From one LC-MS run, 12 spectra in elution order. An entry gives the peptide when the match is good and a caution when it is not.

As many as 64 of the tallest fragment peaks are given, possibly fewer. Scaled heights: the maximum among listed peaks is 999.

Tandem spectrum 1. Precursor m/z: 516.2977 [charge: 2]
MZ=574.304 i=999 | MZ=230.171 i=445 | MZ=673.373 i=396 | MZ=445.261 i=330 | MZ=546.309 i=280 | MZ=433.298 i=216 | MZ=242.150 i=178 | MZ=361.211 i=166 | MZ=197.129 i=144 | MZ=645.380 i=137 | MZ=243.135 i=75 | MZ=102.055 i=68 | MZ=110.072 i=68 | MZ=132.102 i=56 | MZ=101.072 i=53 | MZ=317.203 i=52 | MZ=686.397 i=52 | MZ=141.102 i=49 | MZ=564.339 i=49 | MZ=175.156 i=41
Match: (+229.16)-SQEVVQL
Match confidence: very high, 98%
Modified residues: a TMT 6/10/11-plex tag on the N-terminus
Molecular formula: C42[13C]4H79N10[15N]O15
Share of listed intensity explained: 80%
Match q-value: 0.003
Measured neutral mass: 1030.581 Da
Fragment annotation:
MZ=574.304 i=999 ion=b3 | MZ=230.171 i=445 ion=whole tag | MZ=673.373 i=396 ion=b4 | MZ=445.261 i=330 ion=b2 | MZ=546.309 i=280 ion=a3 | MZ=433.298 i=216 ion=none | MZ=242.150 i=178 ion=y2-H2O | MZ=361.211 i=166 ion=none | MZ=197.129 i=144 ion=none | MZ=645.380 i=137 ion=a4 | MZ=243.135 i=75 ion=y2-NH3 | MZ=102.055 i=68 ion=E immonium | MZ=110.072 i=68 ion=none | MZ=132.102 i=56 ion=y1 | MZ=101.072 i=53 ion=Q immonium | MZ=317.203 i=52 ion=b1 | MZ=686.397 i=52 ion=none | MZ=141.102 i=49 ion=none | MZ=564.339 i=49 ion=none | MZ=175.156 i=41 ion=none

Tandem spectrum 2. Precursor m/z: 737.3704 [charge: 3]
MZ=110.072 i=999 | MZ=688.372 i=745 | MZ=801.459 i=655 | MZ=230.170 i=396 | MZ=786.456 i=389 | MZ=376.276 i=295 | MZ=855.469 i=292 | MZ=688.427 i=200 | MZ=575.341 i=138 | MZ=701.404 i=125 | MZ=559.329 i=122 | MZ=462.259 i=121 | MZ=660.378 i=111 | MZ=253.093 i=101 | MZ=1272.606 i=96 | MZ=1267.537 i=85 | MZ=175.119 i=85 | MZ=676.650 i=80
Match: (+229.16)-SIEELHDWDGQSPPTIR selected as M+1
Match confidence: high, 90%
Modified residues: a TMT 6/10/11-plex tag on the N-terminus
Molecular formula: C94[13C]4H150N25[15N]O32
Share of listed intensity explained: 70%
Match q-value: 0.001
Measured neutral mass: 2209.089 Da (M+1 peak)
Fragment annotation:
MZ=110.072 i=999 ion=H immonium | MZ=688.372 i=745 ion=b4 | MZ=801.459 i=655 ion=b5 | MZ=230.170 i=396 ion=whole tag | MZ=786.456 i=389 ion=none | MZ=376.276 i=295 ion=none | MZ=855.469 i=292 ion=y8 | MZ=688.427 i=200 ion=none | MZ=575.341 i=138 ion=none | MZ=701.404 i=125 ion=none | MZ=559.329 i=122 ion=b3 | MZ=462.259 i=121 ion=none | MZ=660.378 i=111 ion=a4 | MZ=253.093 i=101 ion=internal HD | MZ=1272.606 i=96 ion=none | MZ=1267.537 i=85 ion=none | MZ=175.119 i=85 ion=y1 | MZ=676.650 i=80 ion=none

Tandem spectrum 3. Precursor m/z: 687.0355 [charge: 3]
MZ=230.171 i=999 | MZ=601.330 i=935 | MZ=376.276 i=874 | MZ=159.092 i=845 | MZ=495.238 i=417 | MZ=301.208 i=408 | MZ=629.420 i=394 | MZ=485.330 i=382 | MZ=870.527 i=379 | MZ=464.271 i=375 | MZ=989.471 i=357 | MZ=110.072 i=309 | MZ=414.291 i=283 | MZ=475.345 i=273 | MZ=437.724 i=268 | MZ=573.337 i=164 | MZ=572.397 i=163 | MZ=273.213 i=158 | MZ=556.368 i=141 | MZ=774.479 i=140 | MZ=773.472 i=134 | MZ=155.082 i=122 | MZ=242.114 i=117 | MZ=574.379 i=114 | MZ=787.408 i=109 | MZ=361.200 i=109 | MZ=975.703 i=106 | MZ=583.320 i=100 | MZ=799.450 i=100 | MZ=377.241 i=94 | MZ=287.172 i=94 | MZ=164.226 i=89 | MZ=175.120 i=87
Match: (+229.16)-FSHWSDLSPGSGPVK(+229.16)
Match confidence: very high, 99%
Modified residues: a TMT 6/10/11-plex tag on the N-terminus and a TMT 6/10/11-plex tag on K15
Molecular formula: C89[13C]8H145N21[15N]2O26
Share of listed intensity explained: 77%
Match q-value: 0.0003
Measured neutral mass: 2058.085 Da
Fragment annotation:
MZ=230.171 i=999 ion=whole tag | MZ=601.330 i=935 ion=b3 | MZ=376.276 i=874 ion=y1 | MZ=159.092 i=845 ion=W immonium | MZ=495.238 i=417 ion=b6(2+) | MZ=301.208 i=408 ion=none | MZ=629.420 i=394 ion=y4 | MZ=485.330 i=382 ion=none | MZ=870.527 i=379 ion=y7 | MZ=464.271 i=375 ion=b2 | MZ=989.471 i=357 ion=b6 | MZ=110.072 i=309 ion=H immonium | MZ=414.291 i=283 ion=none | MZ=475.345 i=273 ion=y2 | MZ=437.724 i=268 ion=b5(2+) | MZ=573.337 i=164 ion=a3 | MZ=572.397 i=163 ion=y3 | MZ=273.213 i=158 ion=none | MZ=556.368 i=141 ion=none | MZ=774.479 i=140 ion=none | MZ=773.472 i=134 ion=y6 | MZ=155.082 i=122 ion=internal PG | MZ=242.114 i=117 ion=internal SPG | MZ=574.379 i=114 ion=none | MZ=787.408 i=109 ion=b4 | MZ=361.200 i=109 ion=none | MZ=975.703 i=106 ion=none | MZ=583.320 i=100 ion=b3-H2O | MZ=799.450 i=100 ion=none | MZ=377.241 i=94 ion=b1 | MZ=287.172 i=94 ion=none | MZ=164.226 i=89 ion=none | MZ=175.120 i=87 ion=none

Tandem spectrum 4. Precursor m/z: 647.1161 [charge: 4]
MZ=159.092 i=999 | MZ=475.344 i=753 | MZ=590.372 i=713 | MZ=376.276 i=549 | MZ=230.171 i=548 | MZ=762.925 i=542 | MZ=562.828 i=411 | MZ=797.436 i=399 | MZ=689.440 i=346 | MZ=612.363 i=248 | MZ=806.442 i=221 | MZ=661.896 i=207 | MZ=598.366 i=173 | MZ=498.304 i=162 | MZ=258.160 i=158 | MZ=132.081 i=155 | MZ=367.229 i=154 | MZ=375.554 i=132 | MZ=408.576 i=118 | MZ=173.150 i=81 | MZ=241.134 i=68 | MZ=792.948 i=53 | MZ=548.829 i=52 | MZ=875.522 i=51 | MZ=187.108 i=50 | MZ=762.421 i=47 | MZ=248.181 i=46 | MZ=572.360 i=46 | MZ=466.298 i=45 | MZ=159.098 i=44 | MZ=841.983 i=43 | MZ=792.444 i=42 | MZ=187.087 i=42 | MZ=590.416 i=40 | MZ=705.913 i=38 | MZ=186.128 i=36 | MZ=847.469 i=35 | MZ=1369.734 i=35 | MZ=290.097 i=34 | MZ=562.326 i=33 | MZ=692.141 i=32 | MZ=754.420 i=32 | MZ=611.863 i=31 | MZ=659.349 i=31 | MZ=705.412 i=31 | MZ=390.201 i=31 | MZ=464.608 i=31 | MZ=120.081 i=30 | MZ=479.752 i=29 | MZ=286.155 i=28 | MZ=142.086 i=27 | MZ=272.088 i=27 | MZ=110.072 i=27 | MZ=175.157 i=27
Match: (+229.16)-HVGK(+229.16)DEVVSDSVWVDVK(+229.16)
Match confidence: very high, 99%
Modified residues: a TMT 6/10/11-plex tag on the N-terminus, a TMT 6/10/11-plex tag on K4 and a TMT 6/10/11-plex tag on K17
Molecular formula: C108[13C]12H192N25[15N]3O34
Share of listed intensity explained: 85%
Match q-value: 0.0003
Measured neutral mass: 2584.435 Da
Fragment annotation:
MZ=159.092 i=999 ion=W immonium | MZ=475.344 i=753 ion=y2 | MZ=590.372 i=713 ion=y3 | MZ=376.276 i=549 ion=y1 | MZ=230.171 i=548 ion=whole tag | MZ=762.925 i=542 ion=b10(2+) | MZ=562.828 i=411 ion=b6(2+) | MZ=797.436 i=399 ion=b11-H2O(2+) | MZ=689.440 i=346 ion=y4 | MZ=612.363 i=248 ion=b7(2+) | MZ=806.442 i=221 ion=b11(2+) | MZ=661.896 i=207 ion=b8(2+) | MZ=598.366 i=173 ion=none | MZ=498.304 i=162 ion=b5(2+) | MZ=258.160 i=158 ion=internal VW-CO | MZ=132.081 i=155 ion=none | MZ=367.229 i=154 ion=b1 | MZ=375.554 i=132 ion=b6(3+) | MZ=408.576 i=118 ion=b7(3+) | MZ=173.150 i=81 ion=none | MZ=241.134 i=68 ion=none | MZ=792.948 i=53 ion=none | MZ=548.829 i=52 ion=none | MZ=875.522 i=51 ion=y5 | MZ=187.108 i=50 ion=internal VS | MZ=762.421 i=47 ion=none | MZ=248.181 i=46 ion=none | MZ=572.360 i=46 ion=y3-H2O | MZ=466.298 i=45 ion=b2 | MZ=159.098 i=44 ion=none | MZ=841.983 i=43 ion=none | MZ=792.444 i=42 ion=none | MZ=187.087 i=42 ion=none | MZ=590.416 i=40 ion=none | MZ=705.913 i=38 ion=b9(2+) isotope | MZ=186.128 i=36 ion=none | MZ=847.469 i=35 ion=b12-NH3(2+) | MZ=1369.734 i=35 ion=none | MZ=290.097 i=34 ion=internal SDS | MZ=562.326 i=33 ion=none | MZ=692.141 i=32 ion=none | MZ=754.420 i=32 ion=none | MZ=611.863 i=31 ion=none | MZ=659.349 i=31 ion=none | MZ=705.412 i=31 ion=b9(2+) | MZ=390.201 i=31 ion=none | MZ=464.608 i=31 ion=none | MZ=120.081 i=30 ion=none | MZ=479.752 i=29 ion=none | MZ=286.155 i=28 ion=internal VW | MZ=142.086 i=27 ion=none | MZ=272.088 i=27 ion=internal SDS-H2O | MZ=110.072 i=27 ion=H immonium | MZ=175.157 i=27 ion=none

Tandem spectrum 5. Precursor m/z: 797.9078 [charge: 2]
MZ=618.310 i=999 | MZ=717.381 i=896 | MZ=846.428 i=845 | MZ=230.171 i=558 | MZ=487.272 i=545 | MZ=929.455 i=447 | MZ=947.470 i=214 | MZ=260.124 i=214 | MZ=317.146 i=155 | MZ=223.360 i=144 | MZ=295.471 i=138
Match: (+229.16)-AGEMVETLTVGGTT
Match confidence: high, 90%
Modified residues: a TMT 6/10/11-plex tag on the N-terminus
Molecular formula: C64[13C]4H116N15[15N]O25S
Share of listed intensity explained: 95%
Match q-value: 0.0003
Measured neutral mass: 1593.801 Da
Fragment annotation:
MZ=618.310 i=999 ion=b4 | MZ=717.381 i=896 ion=b5 | MZ=846.428 i=845 ion=b6 | MZ=230.171 i=558 ion=whole tag | MZ=487.272 i=545 ion=b3 | MZ=929.455 i=447 ion=b7-H2O | MZ=947.470 i=214 ion=b7 | MZ=260.124 i=214 ion=y3-H2O | MZ=317.146 i=155 ion=y4-H2O | MZ=223.360 i=144 ion=none | MZ=295.471 i=138 ion=none

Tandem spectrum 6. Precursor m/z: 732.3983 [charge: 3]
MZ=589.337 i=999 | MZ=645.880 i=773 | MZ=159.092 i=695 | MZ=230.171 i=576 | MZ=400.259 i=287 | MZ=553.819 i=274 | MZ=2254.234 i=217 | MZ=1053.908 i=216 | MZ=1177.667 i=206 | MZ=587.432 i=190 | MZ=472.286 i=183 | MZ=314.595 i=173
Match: (+229.16)-K(+229.16)PDGSYAIWINTPSST
Match confidence: high, 85%
Next best: something else [very low, 15%]
Modified residues: a TMT 6/10/11-plex tag on the N-terminus and a TMT 6/10/11-plex tag on K1
Molecular formula: C94[13C]8H157N21[15N]2O30
Share of listed intensity explained: 87%
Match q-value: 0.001
Measured neutral mass: 2194.173 Da
Fragment annotation:
MZ=589.337 i=999 ion=b7(2+) | MZ=645.880 i=773 ion=b8(2+) | MZ=159.092 i=695 ion=W immonium | MZ=230.171 i=576 ion=whole tag | MZ=400.259 i=287 ion=b3(2+) | MZ=553.819 i=274 ion=b6(2+) | MZ=2254.234 i=217 ion=none | MZ=1053.908 i=216 ion=none | MZ=1177.667 i=206 ion=b7 | MZ=587.432 i=190 ion=b1 | MZ=472.286 i=183 ion=b5(2+) | MZ=314.595 i=173 ion=none

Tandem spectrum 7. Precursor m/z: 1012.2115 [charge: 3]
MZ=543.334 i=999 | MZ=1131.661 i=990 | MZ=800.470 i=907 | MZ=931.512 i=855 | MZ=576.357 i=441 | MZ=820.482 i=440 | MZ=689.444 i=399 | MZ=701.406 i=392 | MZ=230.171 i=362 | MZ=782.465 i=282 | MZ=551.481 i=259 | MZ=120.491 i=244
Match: (+229.16)-VVDASVMPSMVSGNLNAPTIMIAEK(+229.16) selected as M+2
Match confidence: high, 90%
Modified residues: a TMT 6/10/11-plex tag on the N-terminus and a TMT 6/10/11-plex tag on K25
Molecular formula: C126[13C]8H228N30[15N]2O40S3
Share of listed intensity explained: 92%
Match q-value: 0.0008
Measured neutral mass: 3033.613 Da (M+2 peak)
Fragment annotation:
MZ=543.334 i=999 ion=b3 | MZ=1131.661 i=990 ion=y8 | MZ=800.470 i=907 ion=b6 | MZ=931.512 i=855 ion=b7 | MZ=576.357 i=441 ion=y3 | MZ=820.482 i=440 ion=y5 | MZ=689.444 i=399 ion=y4 | MZ=701.406 i=392 ion=b5 | MZ=230.171 i=362 ion=whole tag | MZ=782.465 i=282 ion=b6-H2O | MZ=551.481 i=259 ion=none | MZ=120.491 i=244 ion=none

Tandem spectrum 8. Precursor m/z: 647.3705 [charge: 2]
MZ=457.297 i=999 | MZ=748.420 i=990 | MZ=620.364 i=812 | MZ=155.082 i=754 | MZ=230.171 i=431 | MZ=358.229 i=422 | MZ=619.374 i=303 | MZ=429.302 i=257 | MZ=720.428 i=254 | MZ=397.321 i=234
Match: (+229.16)-QVYQLPGLF
Match confidence: very high, 98%
Modified residues: a TMT 6/10/11-plex tag on the N-terminus
Molecular formula: C60[13C]4H97N12[15N]O15
Share of listed intensity explained: 90%
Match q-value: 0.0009
Measured neutral mass: 1292.726 Da
Fragment annotation:
MZ=457.297 i=999 ion=b2 | MZ=748.420 i=990 ion=b4 | MZ=620.364 i=812 ion=b3 | MZ=155.082 i=754 ion=internal PG | MZ=230.171 i=431 ion=whole tag | MZ=358.229 i=422 ion=b1 | MZ=619.374 i=303 ion=none | MZ=429.302 i=257 ion=a2 | MZ=720.428 i=254 ion=a4 | MZ=397.321 i=234 ion=none

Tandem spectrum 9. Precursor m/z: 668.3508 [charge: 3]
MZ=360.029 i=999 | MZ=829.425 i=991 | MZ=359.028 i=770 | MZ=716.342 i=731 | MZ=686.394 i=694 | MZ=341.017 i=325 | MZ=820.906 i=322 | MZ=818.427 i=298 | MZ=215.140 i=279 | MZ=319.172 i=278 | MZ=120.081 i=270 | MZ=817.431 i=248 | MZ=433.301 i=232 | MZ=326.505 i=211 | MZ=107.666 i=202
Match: (+229.16)-EQGDGIIELANALESGR selected as M+2
Match confidence: high, 90%
Modified residues: a TMT 6/10/11-plex tag on the N-terminus
Molecular formula: C81[13C]4H142N23[15N]O31
Share of listed intensity explained: 33%
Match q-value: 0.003
Measured neutral mass: 2002.031 Da (M+2 peak)
Fragment annotation:
MZ=360.029 i=999 ion=none | MZ=829.425 i=991 ion=b6 | MZ=359.028 i=770 ion=none | MZ=716.342 i=731 ion=b5 | MZ=686.394 i=694 ion=none | MZ=341.017 i=325 ion=none | MZ=820.906 i=322 ion=none | MZ=818.427 i=298 ion=none | MZ=215.140 i=279 ion=none | MZ=319.172 i=278 ion=y3 | MZ=120.081 i=270 ion=none | MZ=817.431 i=248 ion=y8 | MZ=433.301 i=232 ion=none | MZ=326.505 i=211 ion=none | MZ=107.666 i=202 ion=none

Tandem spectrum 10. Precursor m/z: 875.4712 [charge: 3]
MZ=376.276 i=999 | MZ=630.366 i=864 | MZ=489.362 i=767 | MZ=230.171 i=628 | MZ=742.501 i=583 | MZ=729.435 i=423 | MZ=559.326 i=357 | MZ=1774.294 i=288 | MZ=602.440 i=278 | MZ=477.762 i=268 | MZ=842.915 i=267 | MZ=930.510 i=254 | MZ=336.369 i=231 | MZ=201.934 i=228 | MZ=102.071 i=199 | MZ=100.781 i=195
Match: (+229.16)-DITAVSNNAGVDNFGLGM(+15.99)LLK(+229.16) selected as M+1
Match confidence: low, 60%
Next best: (+229.16)-DITAVSNNAGVDN(+0.98)FGLGM(+15.99)LLK(+229.16) [very low, 20%]; (+229.16)-DITAVSNN(+0.98)AGVDNFGLGM(+15.99)LLK(+229.16) [very low, 10%]
A deamidated peptide is hard to tell from a heavier isotope of the unmodified one.
Measured neutral mass: 2623.392 Da (M+1 peak)
Fragment annotation, assuming the first:
MZ=376.276 i=999 ion=y1 | MZ=630.366 i=864 ion=b4 | MZ=489.362 i=767 ion=y2 | MZ=230.171 i=628 ion=whole tag | MZ=742.501 i=583 ion=y5-CH4SO | MZ=729.435 i=423 ion=b5 | MZ=559.326 i=357 ion=b3 | MZ=1774.294 i=288 ion=none | MZ=602.440 i=278 ion=y3 | MZ=477.762 i=268 ion=none | MZ=842.915 i=267 ion=none | MZ=930.510 i=254 ion=b7 | MZ=336.369 i=231 ion=none | MZ=201.934 i=228 ion=none | MZ=102.071 i=199 ion=none | MZ=100.781 i=195 ion=none

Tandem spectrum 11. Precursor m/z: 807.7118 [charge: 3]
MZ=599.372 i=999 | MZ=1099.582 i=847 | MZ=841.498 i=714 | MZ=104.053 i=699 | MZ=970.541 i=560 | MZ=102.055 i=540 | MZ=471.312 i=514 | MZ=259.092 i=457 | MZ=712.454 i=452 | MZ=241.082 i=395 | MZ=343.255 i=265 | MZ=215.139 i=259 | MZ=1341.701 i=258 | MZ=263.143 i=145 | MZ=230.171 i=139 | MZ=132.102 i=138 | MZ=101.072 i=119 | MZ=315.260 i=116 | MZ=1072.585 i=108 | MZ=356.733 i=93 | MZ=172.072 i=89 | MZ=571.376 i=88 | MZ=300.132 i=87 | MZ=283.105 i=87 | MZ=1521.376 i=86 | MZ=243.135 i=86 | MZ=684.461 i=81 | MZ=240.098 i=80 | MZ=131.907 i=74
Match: (+229.16)-IQQLEEELEEEQGNMEML
Match confidence: very high, 99%
Modified residues: a TMT 6/10/11-plex tag on the N-terminus
Molecular formula: C98[13C]4H166N23[15N]O39S2
Share of listed intensity explained: 94%
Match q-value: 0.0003
Measured neutral mass: 2420.114 Da
Fragment annotation:
MZ=599.372 i=999 ion=b3 | MZ=1099.582 i=847 ion=b7 | MZ=841.498 i=714 ion=b5 | MZ=104.053 i=699 ion=M immonium | MZ=970.541 i=560 ion=b6 | MZ=102.055 i=540 ion=E immonium | MZ=471.312 i=514 ion=b2 | MZ=259.092 i=457 ion=internal EE | MZ=712.454 i=452 ion=b4 | MZ=241.082 i=395 ion=internal EE-H2O | MZ=343.255 i=265 ion=b1 | MZ=215.139 i=259 ion=internal LE-CO | MZ=1341.701 i=258 ion=b9 | MZ=263.143 i=145 ion=y2 | MZ=230.171 i=139 ion=whole tag | MZ=132.102 i=138 ion=y1 | MZ=101.072 i=119 ion=Q immonium | MZ=315.260 i=116 ion=a1 | MZ=1072.585 i=108 ion=none | MZ=356.733 i=93 ion=none | MZ=172.072 i=89 ion=internal GN | MZ=571.376 i=88 ion=a3 | MZ=300.132 i=87 ion=internal QGN | MZ=283.105 i=87 ion=none | MZ=1521.376 i=86 ion=none | MZ=243.135 i=86 ion=internal LE | MZ=684.461 i=81 ion=a4 | MZ=240.098 i=80 ion=none | MZ=131.907 i=74 ion=none

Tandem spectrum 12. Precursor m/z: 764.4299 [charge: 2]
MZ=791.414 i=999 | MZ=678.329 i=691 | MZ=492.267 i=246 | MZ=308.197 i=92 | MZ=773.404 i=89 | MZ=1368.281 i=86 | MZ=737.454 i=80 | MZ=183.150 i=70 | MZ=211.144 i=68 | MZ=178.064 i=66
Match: none found
Measured neutral mass: 1526.845 Da

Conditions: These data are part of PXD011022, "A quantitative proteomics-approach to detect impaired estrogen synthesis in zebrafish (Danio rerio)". Organism: Danio rerio. Tissue homogenized in urea/thiourea/CHAPS/TEAB; TCEP reduction, iodoacetamide alkylation, overnight trypsin digestion; TMT-6plex labelling and pooling; nanoLC gradient 5–95% acetonitrile, data-dependent acquisition on Q Exactive. Recorded for this sample: material: liver; time: 21 days exposure. Cleaved with trypsin. These spectra were measured on Q Exactive.